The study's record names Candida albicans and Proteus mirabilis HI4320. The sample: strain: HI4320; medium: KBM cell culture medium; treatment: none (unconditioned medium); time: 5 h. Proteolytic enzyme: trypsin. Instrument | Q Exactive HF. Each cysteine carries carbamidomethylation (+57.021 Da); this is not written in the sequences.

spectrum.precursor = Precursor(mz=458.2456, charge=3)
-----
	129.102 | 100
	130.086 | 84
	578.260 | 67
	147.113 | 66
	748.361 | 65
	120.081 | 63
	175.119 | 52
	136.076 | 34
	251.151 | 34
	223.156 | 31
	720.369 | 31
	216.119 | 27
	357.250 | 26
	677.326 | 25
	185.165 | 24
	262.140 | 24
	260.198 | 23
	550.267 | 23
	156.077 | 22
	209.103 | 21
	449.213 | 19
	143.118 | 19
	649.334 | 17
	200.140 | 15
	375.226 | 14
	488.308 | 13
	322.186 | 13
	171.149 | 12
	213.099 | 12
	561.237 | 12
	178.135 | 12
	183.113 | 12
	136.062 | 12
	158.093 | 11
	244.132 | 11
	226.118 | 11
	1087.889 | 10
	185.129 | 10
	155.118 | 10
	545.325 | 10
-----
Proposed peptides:
* RYEEVAHILDK [99%]
Formula: C61H97N17O19
Calculated monoisotopic mass: 1371.7147 Da
Error: +0.2 ppm
Bonds covered: 8 of 10
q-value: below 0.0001
From protein: Ribosomal RNA large subunit methyltransferase M (rlmM, B4F2E7)
Position in protein: 312-322
Taxon: Proteus mirabilis
Explained peaks: y1-18 at 129.102 | y1-17 at 130.086 | b4 at 578.260 | y1 at 147.113 | b6 at 748.361 | immonium Y at 136.076 | a6 at 720.369 | b5 at 677.326 | y2 at 262.140 | b3 at 449.213 | a5 at 649.334 | y3 at 375.226 | y4 at 488.308 | internal AHI at 322.186 | b4-17 at 561.237 | y2-18 at 244.132